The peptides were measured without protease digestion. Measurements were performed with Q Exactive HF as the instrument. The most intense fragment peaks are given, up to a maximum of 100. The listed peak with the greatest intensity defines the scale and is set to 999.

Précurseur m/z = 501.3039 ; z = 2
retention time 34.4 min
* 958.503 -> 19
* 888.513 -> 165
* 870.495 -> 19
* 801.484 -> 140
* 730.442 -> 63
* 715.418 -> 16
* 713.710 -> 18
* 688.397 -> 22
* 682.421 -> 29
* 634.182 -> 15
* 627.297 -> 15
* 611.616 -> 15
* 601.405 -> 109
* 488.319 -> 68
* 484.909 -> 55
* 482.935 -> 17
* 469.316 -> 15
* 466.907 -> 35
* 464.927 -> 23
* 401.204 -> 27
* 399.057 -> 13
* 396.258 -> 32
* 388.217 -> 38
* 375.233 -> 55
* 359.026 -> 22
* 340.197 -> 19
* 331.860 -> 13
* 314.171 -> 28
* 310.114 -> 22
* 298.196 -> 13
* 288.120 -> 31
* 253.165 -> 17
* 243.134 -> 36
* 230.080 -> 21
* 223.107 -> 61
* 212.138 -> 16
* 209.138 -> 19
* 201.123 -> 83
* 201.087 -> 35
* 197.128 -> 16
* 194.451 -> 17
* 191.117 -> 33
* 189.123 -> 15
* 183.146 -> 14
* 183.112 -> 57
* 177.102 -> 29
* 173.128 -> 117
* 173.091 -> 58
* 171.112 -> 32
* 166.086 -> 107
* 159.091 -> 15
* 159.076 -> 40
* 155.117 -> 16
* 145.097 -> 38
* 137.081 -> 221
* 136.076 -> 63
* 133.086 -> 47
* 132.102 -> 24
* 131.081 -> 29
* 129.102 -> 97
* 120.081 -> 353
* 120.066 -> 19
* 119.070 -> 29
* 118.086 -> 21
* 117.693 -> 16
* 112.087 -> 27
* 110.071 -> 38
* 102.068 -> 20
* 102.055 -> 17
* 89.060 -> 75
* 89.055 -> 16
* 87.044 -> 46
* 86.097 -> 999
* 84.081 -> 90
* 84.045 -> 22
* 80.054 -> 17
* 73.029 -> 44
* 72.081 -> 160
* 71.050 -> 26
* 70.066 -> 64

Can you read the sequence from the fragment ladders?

From precursor m/z 501.3039 and charge 2+, the neutral mass comes to 1000.593 Da.

y series, read from the C-terminus, starting from water plus a proton (19.018):
y1 132.102: +113.084 = L/I
y3 375.233: +243.131 = a mass that would fit D + K, or R + S
y4 488.319: +113.086 = L/I
y5 601.405: +113.086 = L/I
y6 730.442: +129.037 = E
y7 801.484: +71.042 = A
y8 888.513: +87.029 = S
Beyond the last y ion, up to the whole peptide (MH+): 113.09 = L/I

b-ion series, N-terminus onward, starting at 1.007 (a proton):
b2 201.123: +200.116 = a mass that would fit L/I + S, or T + V
b4 401.204: +200.081 = a mass that would fit A + E, or C + P
b(n) 870.495: +469.291 = unidentified residues
What remains between the final b ion and the whole peptide (MH+, less water)? 113.09 = L/I

Result: LSAELL(243.131 Da)L, incomplete where a mass is shown. Read L as L or I.

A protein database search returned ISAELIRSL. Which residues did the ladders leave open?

RS weighs 243.133, for the gap of 243.131.
The whole peptide comes to 1000.592 Da, against 1000.593 measured.

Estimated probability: 99%
Fragment ions: y(1)+ at 132.102 | y(3)+ at 375.233 | y(4)+ at 488.319 | y(5)+ at 601.405 | y(6)+ at 730.442 | y(7)+ at 801.484 | y(8)+ at 888.513 | b(2)+ at 201.123 | b(4)+ at 401.204 | b(8)+ at 870.495 | b(2)-H2O+ at 183.112 | a(2)+ at 173.128 | int(SA-CO) at 131.081 | int(SA) at 159.076 | int(AE-CO) at 173.091 | int(AE) at 201.087 | int(EL) at 243.134 | int(SAE) at 288.120 | int(AEL) at 314.171 | E-H2O immonium at 84.045 | L/I immonium at 86.097 | E immonium at 102.055 | R-NH3 immonium at 112.087